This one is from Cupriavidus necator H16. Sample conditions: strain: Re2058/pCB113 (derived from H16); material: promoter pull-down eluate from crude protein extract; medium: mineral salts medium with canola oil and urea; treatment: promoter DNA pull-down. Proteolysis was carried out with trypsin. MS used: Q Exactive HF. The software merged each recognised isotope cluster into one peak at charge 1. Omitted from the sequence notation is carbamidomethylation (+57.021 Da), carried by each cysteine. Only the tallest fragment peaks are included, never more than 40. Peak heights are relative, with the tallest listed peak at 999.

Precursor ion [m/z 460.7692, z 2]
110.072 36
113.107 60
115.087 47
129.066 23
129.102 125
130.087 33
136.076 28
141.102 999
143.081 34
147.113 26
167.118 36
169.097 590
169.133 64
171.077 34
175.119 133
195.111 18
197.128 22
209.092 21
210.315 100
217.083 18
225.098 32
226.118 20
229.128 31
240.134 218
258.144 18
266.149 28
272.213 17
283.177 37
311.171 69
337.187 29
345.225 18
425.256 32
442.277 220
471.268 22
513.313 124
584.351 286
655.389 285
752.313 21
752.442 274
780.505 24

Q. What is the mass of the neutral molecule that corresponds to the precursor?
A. In daltons, 919.524, from (m/z − 1.00728) × 2.

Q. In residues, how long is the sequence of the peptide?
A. 10 residues in total.

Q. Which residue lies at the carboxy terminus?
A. Glycine [G].

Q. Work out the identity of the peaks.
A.
m/z 115.087: internal-AA-CO
m/z 129.066: y2-H2O
m/z 141.102: a2
m/z 143.081: internal-AA
m/z 167.118: internal-PP-CO
m/z 169.097: b2
m/z 195.111: internal-PP
m/z 266.149: b3
m/z 337.187: b4
m/z 425.256: y9++
m/z 471.268: y5
m/z 584.351: y6
m/z 655.389: y7
m/z 752.442: y8

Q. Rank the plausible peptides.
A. APPALPRAAG
Estimated probability: 0.99
Other possibilities: none in contention

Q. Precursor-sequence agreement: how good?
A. A theoretical m/z of 460.7693 puts the error at -0.1 ppm.

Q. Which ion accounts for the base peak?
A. Ion a2 is the peak at m/z 141.102: the first 2 residues (AP), charge 1+, minus CO.

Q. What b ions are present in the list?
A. b2, b3 and b4.

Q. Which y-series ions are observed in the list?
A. y5, y6, y7, y8 and y9.